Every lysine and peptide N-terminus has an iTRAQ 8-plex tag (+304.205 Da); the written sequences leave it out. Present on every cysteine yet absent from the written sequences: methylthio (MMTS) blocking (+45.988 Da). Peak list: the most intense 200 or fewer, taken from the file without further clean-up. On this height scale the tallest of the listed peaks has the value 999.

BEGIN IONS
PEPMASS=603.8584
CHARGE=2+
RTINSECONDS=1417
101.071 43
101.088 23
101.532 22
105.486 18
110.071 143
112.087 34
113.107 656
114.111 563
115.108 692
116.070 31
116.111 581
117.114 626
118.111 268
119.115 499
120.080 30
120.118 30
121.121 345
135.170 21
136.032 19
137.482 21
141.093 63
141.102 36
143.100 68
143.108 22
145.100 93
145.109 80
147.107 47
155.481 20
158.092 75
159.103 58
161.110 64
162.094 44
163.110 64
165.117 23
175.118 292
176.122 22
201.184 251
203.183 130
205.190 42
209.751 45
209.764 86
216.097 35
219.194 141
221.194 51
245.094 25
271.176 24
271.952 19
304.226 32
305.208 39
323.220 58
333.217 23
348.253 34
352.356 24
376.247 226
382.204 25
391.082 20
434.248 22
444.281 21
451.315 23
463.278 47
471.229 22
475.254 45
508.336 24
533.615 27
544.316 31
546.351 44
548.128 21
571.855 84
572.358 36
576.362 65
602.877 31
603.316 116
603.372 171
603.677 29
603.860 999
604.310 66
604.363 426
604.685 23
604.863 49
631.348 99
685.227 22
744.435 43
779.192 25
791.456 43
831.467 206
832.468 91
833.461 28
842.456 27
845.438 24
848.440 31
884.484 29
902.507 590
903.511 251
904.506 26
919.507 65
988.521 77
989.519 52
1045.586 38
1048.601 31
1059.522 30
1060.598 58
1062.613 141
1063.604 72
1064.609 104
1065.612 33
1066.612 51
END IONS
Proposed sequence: ASISQQIR [99%]
Monoisotopic mass: 1205.7035 Da | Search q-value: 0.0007 | Observed mass: 1205.702 Da | Order not shown by the fragments: none
Matched peaks:
| m/z | ion |
|---|---|
| 101.071 | immonium Q |
| 112.087 | immonium R-NH3 |
| 113.107 | tag reporter |
| 114.111 | tag reporter |
| 115.108 | tag reporter |
| 116.111 | tag reporter |
| 117.114 | tag reporter |
| 118.111 | tag reporter |
| 119.115 | tag reporter |
| 120.118 | tag reporter |
| 121.121 | tag reporter |
| 158.092 | y1-NH3 |
| 175.118 | y1 |
| 176.122 | y1 isotope |
| 271.176 | y2-NH3 |
| 305.208 | cleaved tag |
| 348.253 | a1 |
| 376.247 | b1 |
| 463.278 | b2 |
| 544.316 | y4 |
| 576.362 | b3 |
| 603.860 | precursor++ |
| 604.363 | precursor++ isotope |
| 604.863 | precursor++ 2nd isotope |
| 631.348 | y5 |
| 744.435 | y6 |
| 791.456 | b5 |
| 831.467 | y7 |
| 832.468 | y7 isotope |
| 919.507 | b6 |

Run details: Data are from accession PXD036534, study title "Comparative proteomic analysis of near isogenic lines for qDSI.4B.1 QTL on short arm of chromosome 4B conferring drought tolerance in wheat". Sample from Triticum aestivum. Recorded for this sample: strain: near-isogenic line pair qDSI.4B.1-8; material: flag leaf; time: 7 days after anthesis; fraction: 8. enzyme=trypsin. Spectrometer: Q Exactive HF.